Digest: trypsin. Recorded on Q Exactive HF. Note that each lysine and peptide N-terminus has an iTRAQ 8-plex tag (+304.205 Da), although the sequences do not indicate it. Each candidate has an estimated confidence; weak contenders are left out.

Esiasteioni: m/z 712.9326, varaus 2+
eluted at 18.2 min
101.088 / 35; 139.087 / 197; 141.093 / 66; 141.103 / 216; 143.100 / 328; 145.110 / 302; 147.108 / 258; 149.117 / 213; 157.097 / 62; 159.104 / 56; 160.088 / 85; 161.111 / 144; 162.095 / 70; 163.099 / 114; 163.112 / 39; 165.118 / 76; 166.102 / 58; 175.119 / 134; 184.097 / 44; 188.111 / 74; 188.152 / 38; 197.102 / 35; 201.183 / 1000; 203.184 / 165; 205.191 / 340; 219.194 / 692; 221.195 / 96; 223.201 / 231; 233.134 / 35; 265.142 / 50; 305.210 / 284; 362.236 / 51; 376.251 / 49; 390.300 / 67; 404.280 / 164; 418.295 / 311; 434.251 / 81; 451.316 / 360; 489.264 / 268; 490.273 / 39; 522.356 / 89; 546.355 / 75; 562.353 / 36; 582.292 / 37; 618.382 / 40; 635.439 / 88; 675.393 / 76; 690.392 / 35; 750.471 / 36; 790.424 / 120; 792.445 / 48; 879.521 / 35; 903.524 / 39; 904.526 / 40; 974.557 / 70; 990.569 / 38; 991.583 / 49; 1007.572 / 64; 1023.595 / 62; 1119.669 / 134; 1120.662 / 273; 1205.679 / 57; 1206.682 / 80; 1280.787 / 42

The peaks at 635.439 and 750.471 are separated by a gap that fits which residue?
A residue mass of 115.027, that of aspartate (D), matches the observed gap of 115.032.

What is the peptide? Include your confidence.
- IQEDIAK: firm, 99%

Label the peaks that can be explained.
451.316 y1; 522.356 y2; 635.439 y3; 750.471 y4; 879.521 y5; 1007.572 y6; 418.295 b1; 546.355 b2; 675.393 b3; 790.424 b4; 903.524 b5; 974.557 b6; 390.300 a1; 305.210 cleaved tag; 904.526 b5+i

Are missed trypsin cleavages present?
Missed cleavages: none.

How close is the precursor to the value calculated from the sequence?
m/z calculated: 712.9321. Resulting error: +0.7 ppm.